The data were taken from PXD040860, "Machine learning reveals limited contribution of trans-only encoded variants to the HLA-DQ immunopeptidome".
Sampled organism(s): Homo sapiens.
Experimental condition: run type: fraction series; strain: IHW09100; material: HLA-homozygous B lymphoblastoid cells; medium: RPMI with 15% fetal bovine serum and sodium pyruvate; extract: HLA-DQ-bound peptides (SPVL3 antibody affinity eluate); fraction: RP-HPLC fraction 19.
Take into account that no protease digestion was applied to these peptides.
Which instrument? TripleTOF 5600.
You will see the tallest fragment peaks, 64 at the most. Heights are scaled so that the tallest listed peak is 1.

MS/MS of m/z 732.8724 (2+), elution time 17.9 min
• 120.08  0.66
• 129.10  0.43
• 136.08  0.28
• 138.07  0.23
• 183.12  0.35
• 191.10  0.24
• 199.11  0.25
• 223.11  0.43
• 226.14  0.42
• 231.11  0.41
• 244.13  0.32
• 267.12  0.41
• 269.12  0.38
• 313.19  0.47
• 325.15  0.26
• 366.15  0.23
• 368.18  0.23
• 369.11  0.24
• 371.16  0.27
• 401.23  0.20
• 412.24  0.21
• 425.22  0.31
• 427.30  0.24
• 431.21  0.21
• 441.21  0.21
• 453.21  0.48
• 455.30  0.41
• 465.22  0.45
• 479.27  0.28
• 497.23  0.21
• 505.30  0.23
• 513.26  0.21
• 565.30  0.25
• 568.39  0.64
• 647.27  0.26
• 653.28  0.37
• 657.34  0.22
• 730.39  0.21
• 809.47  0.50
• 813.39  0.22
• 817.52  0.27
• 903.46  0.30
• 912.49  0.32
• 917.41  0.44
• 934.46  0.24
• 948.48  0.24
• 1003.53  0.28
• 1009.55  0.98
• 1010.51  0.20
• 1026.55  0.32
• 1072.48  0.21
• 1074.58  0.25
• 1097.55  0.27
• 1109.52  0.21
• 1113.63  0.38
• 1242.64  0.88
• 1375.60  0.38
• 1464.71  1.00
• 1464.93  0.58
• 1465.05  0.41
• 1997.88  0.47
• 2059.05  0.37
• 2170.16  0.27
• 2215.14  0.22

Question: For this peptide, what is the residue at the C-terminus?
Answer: Glycine [G].

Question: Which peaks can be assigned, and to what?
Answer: 223.11 = y2 +FG; 1109.52 = y11; 455.30 = b5; 568.39 = b6 +I; 313.19 = b7++ +G; 912.49 = b10 +TGE; 1026.55 = b11 +N; 1113.63 = b12 +S; 1242.64 = b13 +E; 1009.55 = b11-NH3; 427.30 = a5

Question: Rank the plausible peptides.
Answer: AKGVVIGTGENSEFG
Match probability: 99%
Also possible: none close

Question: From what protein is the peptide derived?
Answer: Calcium-transporting ATPase type 2C member 1 (ATP2C1, P98194), residues 228 to 242.